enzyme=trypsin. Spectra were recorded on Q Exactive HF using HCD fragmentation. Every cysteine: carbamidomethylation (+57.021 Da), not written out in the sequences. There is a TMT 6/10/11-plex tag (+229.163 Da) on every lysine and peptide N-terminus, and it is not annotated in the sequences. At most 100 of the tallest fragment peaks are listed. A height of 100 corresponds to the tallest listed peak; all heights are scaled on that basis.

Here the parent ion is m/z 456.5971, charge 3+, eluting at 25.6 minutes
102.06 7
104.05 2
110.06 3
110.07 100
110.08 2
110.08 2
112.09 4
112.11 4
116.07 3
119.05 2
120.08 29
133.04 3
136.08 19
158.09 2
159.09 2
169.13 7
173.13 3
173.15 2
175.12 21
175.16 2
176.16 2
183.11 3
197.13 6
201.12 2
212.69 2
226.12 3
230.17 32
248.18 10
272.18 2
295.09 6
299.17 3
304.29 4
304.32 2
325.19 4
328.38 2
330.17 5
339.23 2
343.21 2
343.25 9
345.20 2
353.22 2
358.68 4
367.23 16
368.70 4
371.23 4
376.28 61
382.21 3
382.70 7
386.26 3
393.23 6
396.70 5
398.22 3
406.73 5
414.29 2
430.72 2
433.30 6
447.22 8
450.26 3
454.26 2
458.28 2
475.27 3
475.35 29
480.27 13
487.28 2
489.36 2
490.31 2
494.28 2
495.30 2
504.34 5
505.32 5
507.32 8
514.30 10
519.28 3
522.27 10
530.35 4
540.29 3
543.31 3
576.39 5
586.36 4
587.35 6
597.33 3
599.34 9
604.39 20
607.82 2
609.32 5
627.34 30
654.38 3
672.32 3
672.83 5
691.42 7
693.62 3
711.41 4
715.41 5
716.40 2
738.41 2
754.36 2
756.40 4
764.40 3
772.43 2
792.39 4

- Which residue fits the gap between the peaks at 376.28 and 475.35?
  A difference of 99.07 is observed; it matches valine (V), residue mass 99.07.

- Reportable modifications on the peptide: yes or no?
  No, none to report.

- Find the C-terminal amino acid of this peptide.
  Lysine [K].

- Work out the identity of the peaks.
  y1 +K 376.28
y2 +V 475.35
y3 +E 604.39
y4²⁺ +H 371.23
b1 +Y 393.23
b2 +S 480.27
b3 +F 627.34
b4 +H 764.40
b4²⁺ 382.70
b5²⁺ +E 447.22
y3-NH3 587.35
b3-H2O 609.32
a3 599.34
E immonium 102.06
H immonium 110.07
F immonium 120.08
Y immonium 136.08
whole tag 230.17

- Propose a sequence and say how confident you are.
  - YSFHEVK - 99%

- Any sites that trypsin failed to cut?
  No site was missed.